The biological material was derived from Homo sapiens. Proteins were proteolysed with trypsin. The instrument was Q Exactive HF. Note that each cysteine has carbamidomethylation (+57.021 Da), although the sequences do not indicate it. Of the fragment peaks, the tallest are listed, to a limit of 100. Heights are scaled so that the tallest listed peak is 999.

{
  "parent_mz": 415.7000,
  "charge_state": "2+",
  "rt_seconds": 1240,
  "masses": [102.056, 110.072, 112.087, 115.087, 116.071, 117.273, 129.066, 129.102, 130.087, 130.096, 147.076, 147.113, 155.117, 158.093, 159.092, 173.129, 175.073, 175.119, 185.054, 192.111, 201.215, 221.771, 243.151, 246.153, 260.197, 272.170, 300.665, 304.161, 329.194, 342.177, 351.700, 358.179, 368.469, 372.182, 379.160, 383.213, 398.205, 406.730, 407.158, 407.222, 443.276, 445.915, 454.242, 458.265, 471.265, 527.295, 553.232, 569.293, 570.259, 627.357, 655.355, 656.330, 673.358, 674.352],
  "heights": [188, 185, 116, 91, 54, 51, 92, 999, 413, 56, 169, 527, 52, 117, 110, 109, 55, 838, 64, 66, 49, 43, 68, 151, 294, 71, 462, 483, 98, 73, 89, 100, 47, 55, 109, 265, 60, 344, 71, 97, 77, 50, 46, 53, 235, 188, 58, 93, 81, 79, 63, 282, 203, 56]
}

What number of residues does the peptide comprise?
7 residues in total.

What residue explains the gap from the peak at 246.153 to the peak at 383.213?
Subtraction gives 137.060, which matches the residue mass of histidine (H) (137.059).

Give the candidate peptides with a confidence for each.
SSSWHAR (prob. 0.99)

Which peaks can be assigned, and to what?
110.072: immonium H, 112.087: immonium R-NH3, 147.076: a2, 158.093: y1-NH3, 159.092: immonium W, 175.073: b2, 175.119: y1, 246.153: y2, 372.182: y6++, 383.213: y3, 569.293: y4, 656.330: y5

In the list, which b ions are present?
b2.

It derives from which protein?
Proteasome activator complex subunit 4 (PSME4, Q14997), residues 1652 to 1658.

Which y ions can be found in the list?
y1, y2, y3, y4, y5 and y6.

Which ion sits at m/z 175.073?
The peak at m/z 175.073 is assigned to b2, which represents the first 2 residues (SS), charge 1+.